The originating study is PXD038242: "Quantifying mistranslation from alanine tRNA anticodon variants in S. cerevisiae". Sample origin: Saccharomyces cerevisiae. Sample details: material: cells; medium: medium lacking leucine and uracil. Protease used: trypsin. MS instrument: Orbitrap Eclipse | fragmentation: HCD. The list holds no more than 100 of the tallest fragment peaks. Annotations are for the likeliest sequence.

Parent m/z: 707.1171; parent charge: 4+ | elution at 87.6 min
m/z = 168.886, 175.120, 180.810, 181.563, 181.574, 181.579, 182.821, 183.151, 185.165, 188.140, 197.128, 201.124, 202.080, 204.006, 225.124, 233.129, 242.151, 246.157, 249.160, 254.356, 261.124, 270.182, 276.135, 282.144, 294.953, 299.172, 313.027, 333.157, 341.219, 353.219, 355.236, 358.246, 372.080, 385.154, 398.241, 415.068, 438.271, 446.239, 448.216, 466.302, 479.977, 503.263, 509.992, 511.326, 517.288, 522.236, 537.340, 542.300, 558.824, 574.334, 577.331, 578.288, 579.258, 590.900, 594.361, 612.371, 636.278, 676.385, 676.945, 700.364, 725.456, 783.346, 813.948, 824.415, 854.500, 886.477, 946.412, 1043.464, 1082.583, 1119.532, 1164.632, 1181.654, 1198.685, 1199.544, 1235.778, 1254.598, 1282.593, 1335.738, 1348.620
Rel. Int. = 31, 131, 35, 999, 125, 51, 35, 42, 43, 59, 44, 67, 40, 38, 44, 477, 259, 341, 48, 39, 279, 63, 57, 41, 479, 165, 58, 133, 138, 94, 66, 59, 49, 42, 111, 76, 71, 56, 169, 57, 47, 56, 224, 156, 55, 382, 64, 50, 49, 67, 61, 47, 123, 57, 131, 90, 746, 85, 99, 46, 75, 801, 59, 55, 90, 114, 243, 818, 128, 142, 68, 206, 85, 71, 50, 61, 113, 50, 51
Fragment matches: 175.120: y1 +R, 246.157: y2 +A, 448.216: y4 +SD, 579.258: y5 +M, 636.278: y6 +G, 783.346: y7 +F, 946.412: y8 +Y, 1043.464: y9 +P, 522.236: y9²⁺, 1199.544: y11 +GV, 242.151: b2 +LQ, 341.219: b3 +V, 511.326: b4 +K(+42.01), 612.371: b5 +T, 725.456: b6 +L, 854.500: b7 +E, 1082.583: b9 +NN, 1181.654: b10 +V, 676.385: b11²⁺ +K(+42.01), 813.948: b13²⁺ +QF, 225.124: b2-NH3, 594.361: b5-H2O, 1164.632: b10-NH3, 197.128: internal VP, 233.129: internal PY-CO, 261.124: internal PY, 270.182: internal VK(+42.01), 276.135: internal QF, 299.172: internal K(+42.01)Q, 333.157: internal QFG, 398.241: internal QVK(+42.01), 446.239: internal K(+42.01)QF, 503.263: internal K(+42.01)QFG
Sequence: LQVK(+42.01)TLENNVK(+42.01)QFGVPYFGMSDAR (fairly confident, 85%)
Modified residues: acetylation on K4 and acetylation on K11; Elemental formula: C127H197N33O38S; Precursor mass error: +6.2 ppm; Cleavages seen: 18 of 23; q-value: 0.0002; Organism: Saccharomyces cerevisiae; Precursor neutral mass: 2824.439 Da; Order not shown by the fragments: L1-Q2, Q12-F13, G14-V15, S21-D22